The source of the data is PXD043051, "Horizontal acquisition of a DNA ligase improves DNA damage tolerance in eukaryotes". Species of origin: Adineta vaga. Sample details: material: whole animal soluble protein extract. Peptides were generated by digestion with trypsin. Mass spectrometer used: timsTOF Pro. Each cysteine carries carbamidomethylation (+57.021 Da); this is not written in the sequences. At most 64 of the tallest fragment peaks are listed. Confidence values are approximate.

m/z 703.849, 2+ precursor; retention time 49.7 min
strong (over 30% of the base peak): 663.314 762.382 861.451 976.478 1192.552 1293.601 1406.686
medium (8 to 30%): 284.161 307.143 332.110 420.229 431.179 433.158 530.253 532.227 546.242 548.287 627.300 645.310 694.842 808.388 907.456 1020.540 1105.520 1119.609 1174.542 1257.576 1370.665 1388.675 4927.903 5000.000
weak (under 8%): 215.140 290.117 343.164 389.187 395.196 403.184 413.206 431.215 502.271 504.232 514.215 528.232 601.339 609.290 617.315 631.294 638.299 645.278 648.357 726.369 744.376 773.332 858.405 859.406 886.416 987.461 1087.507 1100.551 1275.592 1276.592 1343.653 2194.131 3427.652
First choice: LTSEDVVDQICK - firm
Modified residues: only the fixed ones
Formula: C58H99N15O23S
Intensity explained: 71%
Backbone bonds with an ion: 10 of 11
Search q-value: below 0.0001
Measured neutral mass: 1405.683 Da
Annotated peaks:
  215.140 b2+
  284.161 b3-H2O+
  290.117 y2-NH3+
  307.143 y2+
  332.110 int. SED
  343.164 int. VDQ
  413.206 b4-H2O+
  420.229 y3+
  431.179 int. SEDV
  431.215 b4+
  433.158 int. TSED
  528.232 b5-H2O+
  546.242 b5+
  548.287 y4+
  617.315 a6+
  627.300 b6-H2O+
  638.299 y11-H2O++
  645.310 b6+
  663.314 y5+
  694.842 p-H2O++
  726.369 b7-H2O+
  744.376 b7+
  762.382 y6+
  859.406 b8+
  861.451 y7+
  976.478 y8+
  987.461 b9+
  1087.507 y9-H2O+
  1100.551 b10+
  1105.520 y9+
  1174.542 y10-H2O+
  1192.552 y10+
  1275.592 y11-H2O+
  1276.592 y11-H2O+ isotope
  1293.601 y11+
  1406.686 p+